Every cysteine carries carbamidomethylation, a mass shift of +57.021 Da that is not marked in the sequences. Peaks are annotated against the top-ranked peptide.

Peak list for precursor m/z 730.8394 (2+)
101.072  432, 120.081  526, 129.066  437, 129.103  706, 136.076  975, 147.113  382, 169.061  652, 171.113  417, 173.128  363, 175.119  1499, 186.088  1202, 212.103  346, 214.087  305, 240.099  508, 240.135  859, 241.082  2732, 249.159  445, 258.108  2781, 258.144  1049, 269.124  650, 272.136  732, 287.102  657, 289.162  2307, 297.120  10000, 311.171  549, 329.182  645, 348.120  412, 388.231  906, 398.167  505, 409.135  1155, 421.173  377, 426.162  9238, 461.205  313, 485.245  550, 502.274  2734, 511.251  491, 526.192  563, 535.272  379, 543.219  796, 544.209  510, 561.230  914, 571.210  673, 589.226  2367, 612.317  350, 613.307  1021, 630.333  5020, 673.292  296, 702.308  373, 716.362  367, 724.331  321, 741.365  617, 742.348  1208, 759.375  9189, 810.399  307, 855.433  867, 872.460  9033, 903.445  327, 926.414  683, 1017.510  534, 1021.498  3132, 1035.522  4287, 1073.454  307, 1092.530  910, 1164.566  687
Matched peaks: 175.119 (y1+) | 289.162 (y2+) | 388.231 (y3+) | 502.274 (y4+) | 630.333 (y5+) | 759.375 (y6+) | 872.460 (y7+) | 1035.522 (y8+) | 1164.566 (y9+) | 169.061 (b2+) | 297.120 (b3+) | 426.162 (b4+) | 589.226 (b5+) | 702.308 (b6+) | 1073.454 (b9+) | 272.136 (y2-NH3+) | 485.245 (y4-NH3+) | 613.307 (y5-NH3+) | 741.365 (y6-H2O+) | 742.348 (y6-NH3+) | 855.433 (y7-NH3+) | 1017.510 (y8-H2O+) | 409.135 (b4-NH3+) | 571.210 (b5-H2O+) | 269.124 (a3+) | 398.167 (a4+) | 561.230 (a5+) | 186.088 (GQ internal) | 240.099 (QE-H2O internal) | 258.108 (QE internal) | 421.173 (QEY internal) | 101.072 (immonium Q) | 136.076 (immonium Y)
Top candidate: (-17.03)-QGQEYLEQNVNR
Probability: 99%
Competing matches: -
Formula: C61H93N19O23 | Calculated monoisotopic mass: 1459.6692 Da | Precursor error: -3.4 ppm | Matched intensity: 78% | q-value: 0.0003 | Source protein: Protein YIF1 (SMACR_01308, A0A8S9A0A6) | Protein positions: 152-163 | Taxon: Sordaria macrospora | Precursor neutral mass: 1459.664 Da

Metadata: Source organism: Sordaria macrospora. The protease here was trypsin. The measurements were made on Q Exactive HF. Fragment m/z values are singly charged equivalents where a charge could be assigned, and as recorded otherwise.